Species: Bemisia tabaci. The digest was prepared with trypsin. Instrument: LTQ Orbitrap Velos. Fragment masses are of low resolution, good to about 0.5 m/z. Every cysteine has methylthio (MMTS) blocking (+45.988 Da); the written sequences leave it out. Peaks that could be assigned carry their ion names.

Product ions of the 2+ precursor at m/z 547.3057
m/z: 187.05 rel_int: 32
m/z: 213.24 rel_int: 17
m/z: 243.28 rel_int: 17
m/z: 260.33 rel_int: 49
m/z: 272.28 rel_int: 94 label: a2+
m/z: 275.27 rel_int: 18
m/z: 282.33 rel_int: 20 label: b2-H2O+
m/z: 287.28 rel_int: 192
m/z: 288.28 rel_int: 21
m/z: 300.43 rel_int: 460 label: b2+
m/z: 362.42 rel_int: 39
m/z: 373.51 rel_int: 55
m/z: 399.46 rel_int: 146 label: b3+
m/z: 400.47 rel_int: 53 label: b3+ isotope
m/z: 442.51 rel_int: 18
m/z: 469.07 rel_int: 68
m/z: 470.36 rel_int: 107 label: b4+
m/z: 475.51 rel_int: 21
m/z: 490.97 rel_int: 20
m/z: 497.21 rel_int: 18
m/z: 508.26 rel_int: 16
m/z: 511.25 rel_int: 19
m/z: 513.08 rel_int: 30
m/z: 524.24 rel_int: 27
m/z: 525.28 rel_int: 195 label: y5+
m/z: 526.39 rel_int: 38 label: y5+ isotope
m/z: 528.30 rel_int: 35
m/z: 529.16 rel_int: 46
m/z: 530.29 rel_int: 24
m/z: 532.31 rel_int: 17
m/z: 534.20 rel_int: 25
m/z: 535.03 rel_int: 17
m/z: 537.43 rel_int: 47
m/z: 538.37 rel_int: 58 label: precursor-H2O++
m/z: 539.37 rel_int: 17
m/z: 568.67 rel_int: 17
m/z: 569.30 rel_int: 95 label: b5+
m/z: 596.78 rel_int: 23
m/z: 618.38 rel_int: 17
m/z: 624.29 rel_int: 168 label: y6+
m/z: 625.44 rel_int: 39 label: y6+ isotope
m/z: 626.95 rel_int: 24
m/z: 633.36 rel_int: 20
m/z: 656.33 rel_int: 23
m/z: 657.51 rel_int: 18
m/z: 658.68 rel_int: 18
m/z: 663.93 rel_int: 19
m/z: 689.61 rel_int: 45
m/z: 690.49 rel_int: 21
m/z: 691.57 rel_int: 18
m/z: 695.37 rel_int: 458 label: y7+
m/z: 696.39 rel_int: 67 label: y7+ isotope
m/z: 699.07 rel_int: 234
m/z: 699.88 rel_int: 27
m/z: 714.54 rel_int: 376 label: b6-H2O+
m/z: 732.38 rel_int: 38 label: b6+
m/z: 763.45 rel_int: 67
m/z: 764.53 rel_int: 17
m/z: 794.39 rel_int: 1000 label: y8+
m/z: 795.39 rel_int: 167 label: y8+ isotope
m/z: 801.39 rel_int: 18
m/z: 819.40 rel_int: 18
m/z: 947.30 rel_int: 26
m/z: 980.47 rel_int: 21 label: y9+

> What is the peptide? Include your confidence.
LWVAVYSGAK (confidence 99%)

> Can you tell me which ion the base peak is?
The peak at m/z 794.39 belongs to y8+, i.e. the last 8 residues (VAVYSGAK), charge 1+.

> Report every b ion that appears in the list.
b2, b3, b4, b5 and b6.

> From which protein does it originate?
Regucalcin (BEMITA_LOCUS8780, A0A9P0AGF3), residues 252 to 261.

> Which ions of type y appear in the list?
y5, y6, y7, y8 and y9.